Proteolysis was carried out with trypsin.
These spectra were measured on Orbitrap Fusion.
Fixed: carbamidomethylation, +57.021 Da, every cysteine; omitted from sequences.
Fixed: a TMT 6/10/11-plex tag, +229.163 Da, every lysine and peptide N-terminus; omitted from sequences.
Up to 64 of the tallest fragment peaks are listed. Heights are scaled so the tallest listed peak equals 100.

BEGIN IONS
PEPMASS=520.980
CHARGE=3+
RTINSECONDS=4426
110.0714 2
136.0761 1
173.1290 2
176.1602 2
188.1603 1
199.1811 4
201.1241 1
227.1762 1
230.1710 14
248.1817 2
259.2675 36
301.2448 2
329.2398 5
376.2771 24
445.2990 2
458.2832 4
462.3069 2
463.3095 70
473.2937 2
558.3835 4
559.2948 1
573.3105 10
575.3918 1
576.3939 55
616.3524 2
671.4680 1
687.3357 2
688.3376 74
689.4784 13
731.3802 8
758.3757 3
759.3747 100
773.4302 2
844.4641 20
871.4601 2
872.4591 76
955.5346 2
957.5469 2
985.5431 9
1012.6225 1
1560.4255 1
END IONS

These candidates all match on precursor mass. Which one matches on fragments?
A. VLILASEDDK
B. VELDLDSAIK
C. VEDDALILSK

The answer is C, VEDDALILSK. Per candidate, the matched b and y ions number 2 for A, 3 for B and 11 for C.

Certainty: very high, 99%
Fragment assignments: internal-LS-CO = 173.1290, internal-LI-CO = 199.1811, internal-LS = 201.1241, internal-LI = 227.1762, whole tag = 230.1710, a1 = 301.2448, b1 = 329.2398, y1 = 376.2771, y2-H2O = 445.2990, b2 = 458.2832, y2 = 463.3095, y3-H2O = 558.3835, b3 = 573.3105, y3 = 576.3939, y4-H2O = 671.4680, b4 = 688.3376, y4 = 689.4784, a5 = 731.3802, b5 = 759.3747, a6 = 844.4641, b6 = 872.4591, a7 = 957.5469, b7 = 985.5431